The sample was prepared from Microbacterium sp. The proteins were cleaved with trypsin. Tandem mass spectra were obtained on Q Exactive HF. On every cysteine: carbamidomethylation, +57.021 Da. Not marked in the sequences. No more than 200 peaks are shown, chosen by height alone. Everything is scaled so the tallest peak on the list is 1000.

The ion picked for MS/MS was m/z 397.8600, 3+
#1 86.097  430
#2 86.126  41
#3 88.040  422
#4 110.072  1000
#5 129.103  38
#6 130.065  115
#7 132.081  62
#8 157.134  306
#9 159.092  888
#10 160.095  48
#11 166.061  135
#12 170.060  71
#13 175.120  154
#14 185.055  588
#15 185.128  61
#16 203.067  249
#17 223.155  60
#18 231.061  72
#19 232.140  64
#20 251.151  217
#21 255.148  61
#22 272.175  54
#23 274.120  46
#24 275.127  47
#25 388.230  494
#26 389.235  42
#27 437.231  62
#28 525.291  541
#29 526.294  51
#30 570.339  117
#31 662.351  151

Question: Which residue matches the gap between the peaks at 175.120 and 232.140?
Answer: The residue mass of glycine (G) is 57.021, which matches the gap of 57.020.

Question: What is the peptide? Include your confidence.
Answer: DDWLHHGVGR
Assignment confidence: 99%

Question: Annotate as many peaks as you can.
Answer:
mz,ion
175.12,y1+
232.14,y2+
388.23,y4+
525.29,y5+
662.35,y6+
231.06,b2+
88.04,a1+
203.07,a2+
223.16,int. LH-CO
251.15,int. LH
275.13,int. HH
437.23,int. WLH
86.10,imm(L/I)
110.07,imm(H)
159.09,imm(W)
160.10,imm(W) isotope
389.24,y4+ isotope
526.29,y5+ isotope